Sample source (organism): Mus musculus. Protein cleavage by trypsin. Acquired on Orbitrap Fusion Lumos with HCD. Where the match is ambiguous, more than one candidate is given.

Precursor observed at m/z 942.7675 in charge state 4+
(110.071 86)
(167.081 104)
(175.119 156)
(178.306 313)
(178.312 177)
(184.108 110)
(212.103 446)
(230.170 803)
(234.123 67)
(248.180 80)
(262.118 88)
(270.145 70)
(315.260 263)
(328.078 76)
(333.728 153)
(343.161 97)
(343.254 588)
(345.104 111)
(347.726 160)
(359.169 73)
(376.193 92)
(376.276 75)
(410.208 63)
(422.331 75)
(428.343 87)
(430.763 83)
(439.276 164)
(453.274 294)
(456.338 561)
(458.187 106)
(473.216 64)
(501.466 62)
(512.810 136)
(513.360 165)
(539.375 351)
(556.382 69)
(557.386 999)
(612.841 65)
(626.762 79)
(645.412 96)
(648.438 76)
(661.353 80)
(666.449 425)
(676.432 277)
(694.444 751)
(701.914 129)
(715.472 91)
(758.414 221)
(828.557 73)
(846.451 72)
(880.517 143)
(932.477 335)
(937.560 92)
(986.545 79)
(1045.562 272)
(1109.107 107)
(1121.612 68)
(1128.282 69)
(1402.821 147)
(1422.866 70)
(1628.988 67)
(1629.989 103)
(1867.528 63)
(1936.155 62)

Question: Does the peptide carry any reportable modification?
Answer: Yes - a TMT 6/10/11-plex tag on the N-terminus and a TMT 6/10/11-plex tag on K20.

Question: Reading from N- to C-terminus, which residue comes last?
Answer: R, that is, arginine.

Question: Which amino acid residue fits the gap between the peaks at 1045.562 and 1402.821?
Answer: For a gap of 357.259, the match is lysine (K) with a TMT 6/10/11-plex tag, with residue mass 357.258.

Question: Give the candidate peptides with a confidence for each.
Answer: [TMT6plex]-IITHPNFNGNTLDNDIMLIK[TMT6plex]LSSPATLNSR
Confidence in the match: 0.99

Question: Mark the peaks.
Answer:
110.071 imm(H)
175.119 y1
184.108 internal PN-CO
212.103 internal PN
230.170 cleaved tag
234.123 internal NF-CO
262.118 internal NF
270.145 internal PAT
315.260 a1
343.161 internal LDN
343.254 b1
345.104 internal DND
347.726 b4²⁺
359.169 y3-NH3
376.193 y3
428.343 a2
453.274 b6²⁺
456.338 b2
458.187 internal LDND
473.216 internal PNFN
539.375 b3-H2O
557.386 b3
645.412 internal K[TMT6plex]LSS
666.449 a4
676.432 b4-H2O
694.444 b4
701.914 y11²⁺
715.472 internal MLIK[TMT6plex]
758.414 y7
880.517 y14²⁺
932.477 y9
1045.562 y10
1109.107 y18²⁺
1402.821 y11
1628.988 y13
1629.989 y13 13C

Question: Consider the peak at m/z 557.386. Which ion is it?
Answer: The peak at m/z 557.386 is b3: the first 3 residues (IIT), charge 1+.

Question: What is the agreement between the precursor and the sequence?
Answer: m/z (calc) = 942.7684; error = -1.0 ppm.